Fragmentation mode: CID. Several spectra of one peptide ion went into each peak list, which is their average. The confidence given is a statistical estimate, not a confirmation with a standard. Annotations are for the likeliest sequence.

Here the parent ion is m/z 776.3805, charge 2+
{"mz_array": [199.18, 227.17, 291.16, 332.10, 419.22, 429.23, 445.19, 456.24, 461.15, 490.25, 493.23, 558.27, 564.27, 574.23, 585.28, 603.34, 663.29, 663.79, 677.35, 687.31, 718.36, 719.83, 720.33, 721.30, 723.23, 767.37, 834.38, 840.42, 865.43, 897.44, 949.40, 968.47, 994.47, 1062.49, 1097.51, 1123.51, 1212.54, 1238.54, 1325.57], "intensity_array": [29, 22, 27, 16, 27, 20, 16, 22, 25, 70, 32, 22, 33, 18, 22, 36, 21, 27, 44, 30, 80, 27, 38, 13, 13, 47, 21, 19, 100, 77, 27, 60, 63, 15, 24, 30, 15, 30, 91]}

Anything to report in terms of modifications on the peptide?
No reportable modification.

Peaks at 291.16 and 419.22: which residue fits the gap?
The step is 128.06; glutamine (Q) has residue mass 128.06 and matches it.

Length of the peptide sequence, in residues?
Residue count: 14.

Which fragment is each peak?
[(291.16, "y3"), (419.22, "y4"), (490.25, "y5"), (603.34, "y6"), (718.36, "y7"), (865.43, "y8"), (994.47, "y9"), (1123.51, "y10"), (1238.54, "y11"), (1325.57, "y12"), (663.29, "y12²⁺"), (719.83, "y13²⁺"), (227.17, "b2"), (429.23, "b4"), (558.27, "b5"), (687.31, "b6"), (834.38, "b7"), (949.40, "b8"), (1062.49, "b9"), (199.18, "a2"), (767.37, "precursor-H2O²⁺"), (332.10, "SDE internal"), (445.19, "LSDE internal"), (461.15, "SDEE internal"), (663.79, "y12²⁺+i"), (720.33, "y13²⁺+i")]

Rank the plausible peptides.
LLSDEEFDIAQSGK
Chance of being right: 99%

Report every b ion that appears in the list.
b2, b4, b5, b6, b7, b8 and b9.

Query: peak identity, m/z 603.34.
The identity of the m/z 603.34 peak is y6: the last 6 residues (IAQSGK), charge 1+.

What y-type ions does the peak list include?
y3, y4, y5, y6, y7, y8, y9, y10, y11, y12 and y13.